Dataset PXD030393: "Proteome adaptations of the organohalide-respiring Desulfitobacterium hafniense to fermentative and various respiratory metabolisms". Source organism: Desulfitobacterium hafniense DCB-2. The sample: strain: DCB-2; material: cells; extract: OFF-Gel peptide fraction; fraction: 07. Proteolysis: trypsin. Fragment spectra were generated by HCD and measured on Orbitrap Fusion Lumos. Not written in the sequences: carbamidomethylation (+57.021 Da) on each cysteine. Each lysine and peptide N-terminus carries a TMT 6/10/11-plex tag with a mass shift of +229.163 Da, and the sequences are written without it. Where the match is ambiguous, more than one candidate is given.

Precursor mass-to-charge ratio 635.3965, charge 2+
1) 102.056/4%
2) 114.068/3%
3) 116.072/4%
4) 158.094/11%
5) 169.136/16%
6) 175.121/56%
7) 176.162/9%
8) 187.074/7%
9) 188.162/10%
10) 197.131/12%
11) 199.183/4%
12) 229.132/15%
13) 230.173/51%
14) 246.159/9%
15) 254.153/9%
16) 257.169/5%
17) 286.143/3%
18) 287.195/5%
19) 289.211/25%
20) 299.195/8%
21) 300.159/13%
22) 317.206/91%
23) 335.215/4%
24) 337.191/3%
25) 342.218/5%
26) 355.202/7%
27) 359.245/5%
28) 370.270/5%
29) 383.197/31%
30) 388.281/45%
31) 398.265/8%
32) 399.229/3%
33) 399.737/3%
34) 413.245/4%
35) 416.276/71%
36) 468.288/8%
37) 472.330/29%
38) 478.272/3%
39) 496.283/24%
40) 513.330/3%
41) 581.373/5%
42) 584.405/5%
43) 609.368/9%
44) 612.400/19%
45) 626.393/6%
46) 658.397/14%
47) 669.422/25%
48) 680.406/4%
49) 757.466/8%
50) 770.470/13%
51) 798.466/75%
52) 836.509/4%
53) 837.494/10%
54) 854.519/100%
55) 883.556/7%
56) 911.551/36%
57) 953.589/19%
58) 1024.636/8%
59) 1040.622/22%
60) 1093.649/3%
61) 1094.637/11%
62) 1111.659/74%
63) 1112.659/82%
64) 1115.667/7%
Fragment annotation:
  175.121 y1+ +R
  246.159 y2+ +A
  359.245 y3+ +I
  472.330 y4+ +L
  658.397 y6+ +GE
  757.466 y7+ +V
  854.519 y8+ +P
  953.589 y9+ +V
  317.206 b1+ +S
  416.276 b2+ +V
  513.330 b3+ +P
  612.400 b4+ +V
  669.422 b5+ +G
  798.466 b6+ +E
  911.551 b7+ +L
  1024.636 b8+ +I
  158.094 y1-NH3+
  229.132 y2-NH3+
  342.218 y3-NH3+
  836.509 y8-H2O+
  837.494 y8-NH3+
  398.265 b2-H2O+
  289.211 a1+
  388.281 a2+
  584.405 a4+
  770.470 a6+
  883.556 a7+
  626.393 precursor-H2O++
  169.136 internal VP-CO
  187.074 internal GE
  197.131 internal VP
  254.153 internal PVG
  286.143 internal VGE
  300.159 internal GEL
  383.197 internal PVGE
  399.229 internal VGEL
  413.245 internal GELI
  496.283 internal PVGEL
  609.368 internal PVGELI
  102.056 immonium E
  230.173 intact tag
Best match: SVPVGELIAR (prob. 99%)
PTMs: only the fixed ones; Monoisotopic mass: 1268.7655 Da; Mass error: +10.2 ppm; Intensity explained: 76%; Observed mass: 1268.778 Da; Residues whose order the peaks leave open: none